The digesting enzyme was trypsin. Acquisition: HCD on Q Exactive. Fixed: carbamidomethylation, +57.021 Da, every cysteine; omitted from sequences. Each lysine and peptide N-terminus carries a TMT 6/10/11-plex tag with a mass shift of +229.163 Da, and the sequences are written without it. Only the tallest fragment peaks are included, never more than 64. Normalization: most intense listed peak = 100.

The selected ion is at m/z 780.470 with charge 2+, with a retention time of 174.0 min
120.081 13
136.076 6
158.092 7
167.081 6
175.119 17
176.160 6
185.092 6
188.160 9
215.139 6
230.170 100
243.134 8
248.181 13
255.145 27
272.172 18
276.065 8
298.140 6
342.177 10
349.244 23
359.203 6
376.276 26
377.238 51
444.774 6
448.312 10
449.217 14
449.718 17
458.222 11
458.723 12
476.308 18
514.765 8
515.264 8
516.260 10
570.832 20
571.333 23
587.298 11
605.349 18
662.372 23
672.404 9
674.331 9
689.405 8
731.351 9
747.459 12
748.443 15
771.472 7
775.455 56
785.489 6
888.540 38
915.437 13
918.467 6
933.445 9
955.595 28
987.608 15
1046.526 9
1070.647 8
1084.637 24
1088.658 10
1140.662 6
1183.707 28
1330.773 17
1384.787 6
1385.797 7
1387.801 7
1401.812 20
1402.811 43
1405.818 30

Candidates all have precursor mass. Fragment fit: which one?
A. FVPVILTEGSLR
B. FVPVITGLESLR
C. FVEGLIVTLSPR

C; FVEGLIVTLSPR. b and y ions matched: 6 for A, 6 for B and 16 for C.

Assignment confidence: 99%
Fragment assignments:
- y(1), 175.119
- y(2), 272.172
- y(3), 359.203
- y(6), 672.404
- y(7), 785.489
- y(9), 955.595
- y(10), 1084.637
- y(11), 1183.707
- b(1), 377.238
- b(2), 476.308
- b(3), 605.349
- b(4), 662.372
- b(5), 775.455
- b(6), 888.540
- b(7), 987.608
- b(8), 1088.658
- y(1)-NH3, 158.092
- y(2)-NH3, 255.145
- y(3)-NH3, 342.177
- b(8)-H2O, 1070.647
- a(1), 349.244
- a(2), 448.312
- a(5), 747.459
- prec-H2O^2, 771.472
- internal SP-H2O, 167.081
- internal SP, 185.092
- internal TL, 215.139
- Imm-F, 120.081
- cleaved tag, 230.170